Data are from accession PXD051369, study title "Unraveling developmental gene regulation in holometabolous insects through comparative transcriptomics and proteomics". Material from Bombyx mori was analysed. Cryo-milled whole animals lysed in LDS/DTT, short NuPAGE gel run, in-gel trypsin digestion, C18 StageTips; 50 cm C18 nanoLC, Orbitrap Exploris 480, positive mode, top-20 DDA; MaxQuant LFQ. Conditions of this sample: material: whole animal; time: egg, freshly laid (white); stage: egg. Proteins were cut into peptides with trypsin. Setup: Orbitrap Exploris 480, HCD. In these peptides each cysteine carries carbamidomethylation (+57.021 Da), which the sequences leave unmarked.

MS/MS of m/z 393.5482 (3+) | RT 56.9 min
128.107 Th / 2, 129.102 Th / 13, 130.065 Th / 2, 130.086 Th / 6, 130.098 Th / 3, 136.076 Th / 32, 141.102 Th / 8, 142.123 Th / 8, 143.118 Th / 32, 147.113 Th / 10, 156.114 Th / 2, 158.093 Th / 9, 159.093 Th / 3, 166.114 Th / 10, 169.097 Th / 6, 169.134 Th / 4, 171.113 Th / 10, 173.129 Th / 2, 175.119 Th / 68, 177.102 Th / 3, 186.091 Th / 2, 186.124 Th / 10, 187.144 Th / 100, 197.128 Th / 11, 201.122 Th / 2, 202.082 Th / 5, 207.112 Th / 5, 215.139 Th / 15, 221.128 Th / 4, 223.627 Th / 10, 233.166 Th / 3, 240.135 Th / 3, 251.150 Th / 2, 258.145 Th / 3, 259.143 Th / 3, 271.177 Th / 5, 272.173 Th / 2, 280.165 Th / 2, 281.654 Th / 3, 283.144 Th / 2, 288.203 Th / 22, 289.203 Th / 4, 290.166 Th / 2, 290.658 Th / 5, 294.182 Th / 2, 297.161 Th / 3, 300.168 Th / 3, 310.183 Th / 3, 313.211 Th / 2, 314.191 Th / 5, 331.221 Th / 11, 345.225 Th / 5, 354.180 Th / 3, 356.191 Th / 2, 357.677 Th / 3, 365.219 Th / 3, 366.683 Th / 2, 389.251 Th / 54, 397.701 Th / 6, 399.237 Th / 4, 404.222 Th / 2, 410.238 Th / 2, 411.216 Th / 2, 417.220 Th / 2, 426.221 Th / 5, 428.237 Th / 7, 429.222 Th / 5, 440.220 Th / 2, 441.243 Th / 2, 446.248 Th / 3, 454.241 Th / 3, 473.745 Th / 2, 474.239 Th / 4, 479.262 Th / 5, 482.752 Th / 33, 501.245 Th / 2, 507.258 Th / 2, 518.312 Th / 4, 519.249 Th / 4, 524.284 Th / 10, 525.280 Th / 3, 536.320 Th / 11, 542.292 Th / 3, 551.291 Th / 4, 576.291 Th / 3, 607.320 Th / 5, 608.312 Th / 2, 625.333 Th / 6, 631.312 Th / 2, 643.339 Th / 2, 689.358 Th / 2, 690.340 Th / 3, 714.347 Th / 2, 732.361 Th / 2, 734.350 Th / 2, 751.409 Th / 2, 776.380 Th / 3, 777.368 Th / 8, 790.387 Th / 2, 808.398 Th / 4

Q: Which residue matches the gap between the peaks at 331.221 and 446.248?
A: Subtraction gives 115.027, which matches the residue mass of asparagine (N) with deamidation (115.027).

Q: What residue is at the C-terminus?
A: Arginine (R).

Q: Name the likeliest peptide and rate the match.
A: TIGLSNFN[Deamidated]RR 99%

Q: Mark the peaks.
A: y1 (175.119); y2 (331.221); y2++ (166.114); y3 (446.248); y3++ (223.627); y4++ (297.161); y5++ (354.180); y6++ (397.701); y7++ (454.241); y8++ (482.752); b2 (215.139); y1-NH3 (158.093); y2-H2O (313.211); y2-NH3 (314.191); y3-H2O (428.237); y3-NH3 (429.222); y4-NH3 (576.291); y6-H2O (776.380); y6-NH3 (777.368); y8-H2O++ (473.745); y8-NH3++ (474.239); b2-H2O (197.128); a2 (187.144); internal IG-CO (143.118); internal IG (171.113); internal LS-CO (173.129); internal LS (201.122); internal SN (202.082); internal GLS-H2O (240.135); internal GLS (258.145)

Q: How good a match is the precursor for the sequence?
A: Taking 393.5474 as the calculated m/z, the error equals +2.0 ppm.

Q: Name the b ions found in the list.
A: b2.